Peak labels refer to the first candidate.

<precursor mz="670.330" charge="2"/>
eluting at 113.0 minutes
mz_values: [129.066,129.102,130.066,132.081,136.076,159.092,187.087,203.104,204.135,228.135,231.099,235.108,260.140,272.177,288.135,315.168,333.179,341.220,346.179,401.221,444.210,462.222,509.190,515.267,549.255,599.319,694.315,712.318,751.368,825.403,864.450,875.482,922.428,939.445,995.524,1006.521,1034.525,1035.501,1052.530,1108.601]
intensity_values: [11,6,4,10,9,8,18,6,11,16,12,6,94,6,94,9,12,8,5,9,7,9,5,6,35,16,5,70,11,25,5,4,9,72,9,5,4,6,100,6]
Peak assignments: y2 = 204.135, y3 = 333.179, y4 = 462.222, y5 = 549.255, y6 = 712.318, y7 = 825.403, y8 = 939.445, y9 = 1052.530, b2 = 288.135, b3 = 401.221, b4 = 515.267, y1-H2O = 129.102, y3-H2O = 315.168, y4-H2O = 444.210, y8-NH3 = 922.428, y9-H2O = 1034.525, y9-NH3 = 1035.501, a2 = 260.140, internal LN = 228.135, internal LNI = 341.220, internal YSEE = 509.190, imm. Y = 136.076, imm. W = 159.092
Rank 1: TWLNIYSEEGK (99%)
PTMs: none | Calculated monoisotopic mass: 1338.6456 Da | Intensity explained: 82% | Bonds covered: 8 of 10 | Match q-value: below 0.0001 | Order not shown by the fragments: T1-W2, G10-K11

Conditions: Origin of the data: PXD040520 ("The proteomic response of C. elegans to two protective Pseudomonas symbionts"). The sample was sourced from Caenorhabditis elegans. Recorded for this sample: material: whole body; genotype: wild type; treatment: Pseudomonas lurida MYb11; time: 12 h post L4 (young adult); medium: peptone-free medium plates. Protein cleavage by trypsin. Instrument: Orbitrap Fusion Lumos, HCD.